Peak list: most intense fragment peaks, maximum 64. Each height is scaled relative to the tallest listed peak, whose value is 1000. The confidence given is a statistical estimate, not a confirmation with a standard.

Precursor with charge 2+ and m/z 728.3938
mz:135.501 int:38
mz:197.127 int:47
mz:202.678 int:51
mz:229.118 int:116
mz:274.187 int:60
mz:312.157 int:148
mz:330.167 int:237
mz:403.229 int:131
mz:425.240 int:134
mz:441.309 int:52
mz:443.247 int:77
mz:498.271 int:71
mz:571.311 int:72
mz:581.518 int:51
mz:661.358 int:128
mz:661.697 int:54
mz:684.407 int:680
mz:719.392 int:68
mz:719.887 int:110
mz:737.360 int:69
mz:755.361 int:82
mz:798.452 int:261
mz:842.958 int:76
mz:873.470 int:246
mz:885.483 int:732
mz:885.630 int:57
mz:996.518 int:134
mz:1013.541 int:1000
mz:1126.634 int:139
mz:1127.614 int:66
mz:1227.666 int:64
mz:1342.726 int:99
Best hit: IDTIQSNPAIEVR
ID confidence: almost certain, 99%
Lower-ranked matches: none close
PTMs: none; Calculated monoisotopic mass: 1454.7729 Da; Precursor error: +0.1 ppm; Explained intensity: 81%; Cleavages seen: 8 of 12; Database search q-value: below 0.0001; Protein match: Phenylalanine--tRNA ligase beta subunit (pheT, A0A0D8FSR6); Protein's organism: Ferrimicrobium acidiphilum; Precursor neutral mass: 1454.773 Da
Assignments:
mz:135.501 int:38 ?
mz:197.127 int:47 ?
mz:202.678 int:51 ?
mz:229.118 int:116 b2
mz:274.187 int:60 y2
mz:312.157 int:148 b3-H2O
mz:330.167 int:237 b3
mz:403.229 int:131 y3
mz:425.240 int:134 b4-H2O
mz:441.309 int:52 ?
mz:443.247 int:77 b4
mz:498.271 int:71 y9-H2O(2+)
mz:571.311 int:72 b5
mz:581.518 int:51 ?
mz:661.358 int:128 ?
mz:661.697 int:54 ?
mz:684.407 int:680 y6
mz:719.392 int:68 precursor-H2O(2+)
mz:719.887 int:110 precursor-NH3(2+)
mz:737.360 int:69 ?
mz:755.361 int:82 b7-NH3
mz:798.452 int:261 y7
mz:842.958 int:76 ?
mz:873.470 int:246 ?
mz:885.483 int:732 y8
mz:885.630 int:57 ?
mz:996.518 int:134 y9-NH3
mz:1013.541 int:1000 y9
mz:1126.634 int:139 y10
mz:1127.614 int:66 ?
mz:1227.666 int:64 y11
mz:1342.726 int:99 ?

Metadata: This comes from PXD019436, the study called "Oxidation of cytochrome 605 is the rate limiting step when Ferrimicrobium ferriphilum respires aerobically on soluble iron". This sample is of Ferrimicrobium acidiphilum DSM 19497 origin. Sample details: strain: DSM 19497; material: cells. Digestion enzyme: trypsin. Mass spectrometer Orbitrap Fusion, fragmentation HCD.